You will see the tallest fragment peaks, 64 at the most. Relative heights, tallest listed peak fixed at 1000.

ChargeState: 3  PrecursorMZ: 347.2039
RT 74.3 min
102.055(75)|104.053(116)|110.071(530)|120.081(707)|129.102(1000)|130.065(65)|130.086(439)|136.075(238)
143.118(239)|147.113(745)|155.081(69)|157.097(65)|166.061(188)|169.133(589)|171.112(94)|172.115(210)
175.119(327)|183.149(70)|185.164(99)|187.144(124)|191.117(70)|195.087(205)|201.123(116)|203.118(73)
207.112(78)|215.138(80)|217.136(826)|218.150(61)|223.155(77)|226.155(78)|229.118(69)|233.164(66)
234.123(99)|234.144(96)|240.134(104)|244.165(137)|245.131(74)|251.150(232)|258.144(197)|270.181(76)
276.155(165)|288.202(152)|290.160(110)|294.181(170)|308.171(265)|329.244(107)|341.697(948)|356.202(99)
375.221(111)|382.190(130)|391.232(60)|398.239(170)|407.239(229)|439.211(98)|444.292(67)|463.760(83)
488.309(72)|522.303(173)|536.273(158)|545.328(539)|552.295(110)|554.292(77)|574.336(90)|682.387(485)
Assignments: y1 +K = 147.113, y2 +E = 276.155, y3 +V = 375.221, y4 +L = 488.309, y5 +G = 545.328, y6 +H = 682.387, y6²⁺ = 341.697, y7²⁺ +I = 398.239, y8²⁺ +M = 463.760, b2 +LM = 245.131, b5 +IHG = 552.295, y1-H2O = 129.102, y1-NH3 = 130.086, y2-H2O = 258.144, a2 = 217.136, internal GL-CO = 143.118, internal GL = 171.112, internal HG = 195.087, internal VE-CO = 201.123, internal IH-CO = 223.155, internal VE = 229.118, internal IH = 251.150, internal GLV = 270.181, internal IHG = 308.171, internal MIH = 382.190, internal HGLV = 407.239, internal MIHG = 439.211, imm E = 102.055, imm M = 104.053, imm H = 110.071
Top candidate: LMIHGLVEK
Estimated confidence: high, 99%
Not ruled out: none
Formula: C47H82N12O12S | Calculated monoisotopic mass: 1038.5896 Da | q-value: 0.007 | Precursor neutral mass: 1038.590 Da | Stretches of unproven order: none

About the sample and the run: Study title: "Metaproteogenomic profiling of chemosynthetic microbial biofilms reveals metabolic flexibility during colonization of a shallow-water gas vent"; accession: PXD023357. Metaproteogenomic study of filamentous chemosynthetic microbial biofilms at a shallow-water CO2/H2S gas vent, comparing a young biofilm (grown 4 days on glass slides) with an established filament community on rocks. One sample of each stage was analysed by label-free metaproteomics, with metagenomes used for protein identification. Conditions of this sample: organism: microbial mat metagenome (Epsilon- and Gammaproteobacteria); material: filamentous microbial biofilm; setting: shallow-water marine gas vent, about 3 m depth; extract: total protein, Laemmli buffer and urea, in-gel trypsin digest; method: label-free nanoLC-MS/MS, C18, Q Exactive HF, data-dependent acquisition. Digest: trypsin.